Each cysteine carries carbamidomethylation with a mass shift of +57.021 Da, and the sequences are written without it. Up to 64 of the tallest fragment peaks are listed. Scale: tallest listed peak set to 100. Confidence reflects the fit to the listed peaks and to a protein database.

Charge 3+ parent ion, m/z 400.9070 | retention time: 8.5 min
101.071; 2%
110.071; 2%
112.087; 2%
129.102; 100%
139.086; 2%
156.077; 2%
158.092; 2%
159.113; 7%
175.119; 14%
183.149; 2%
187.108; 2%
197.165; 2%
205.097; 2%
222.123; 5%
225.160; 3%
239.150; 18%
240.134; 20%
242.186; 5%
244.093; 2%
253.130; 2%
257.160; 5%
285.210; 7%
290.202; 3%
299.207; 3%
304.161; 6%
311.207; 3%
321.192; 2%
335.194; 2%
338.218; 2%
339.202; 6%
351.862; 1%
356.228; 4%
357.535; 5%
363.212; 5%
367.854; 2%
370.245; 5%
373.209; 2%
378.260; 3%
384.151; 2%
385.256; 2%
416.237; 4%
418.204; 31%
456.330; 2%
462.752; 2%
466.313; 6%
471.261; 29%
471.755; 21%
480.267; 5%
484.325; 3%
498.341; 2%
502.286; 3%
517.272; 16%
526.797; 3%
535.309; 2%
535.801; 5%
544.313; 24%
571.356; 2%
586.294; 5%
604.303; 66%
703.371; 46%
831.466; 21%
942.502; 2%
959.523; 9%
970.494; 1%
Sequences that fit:
- LKQKVSVNER 0.99
Molecular formula: C51H93N17O16; Cleavages seen: 9 of 9; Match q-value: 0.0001; Protein's organism: Homo sapiens; Measured neutral mass: 1199.699 Da
Peak labels:
ion	m/z
y5	604.303
y6	703.371
y3	418.204
y8-H2O++	471.261
y9++	544.313
y7	831.466
y8-NH3++	471.755
y4	517.272
y1	175.119
y8	959.523
internal VS-CO	159.113
y2	304.161
b2	242.186
y8++	480.267
y5-H2O	586.294
y9-NH3++	535.801
internal KQ	257.160
y9+++	363.212
b3	370.245
internal QKV	356.228
y7++	416.237
b5++	299.207
b5-H2O++	290.202
internal KQKV	484.325
b2-NH3	225.160
b4	498.341
internal VS	187.108
internal KQK	385.256
imm Q	101.071
imm R-NH3	112.087
y8-NH3	942.502
y1-NH3	158.092
y9-H2O++	535.309
internal NE	244.093

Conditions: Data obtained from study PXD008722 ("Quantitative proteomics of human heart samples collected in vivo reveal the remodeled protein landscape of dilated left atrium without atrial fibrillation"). The material is from Homo sapiens. Digested with trypsin. Setup: Q Exactive, HCD.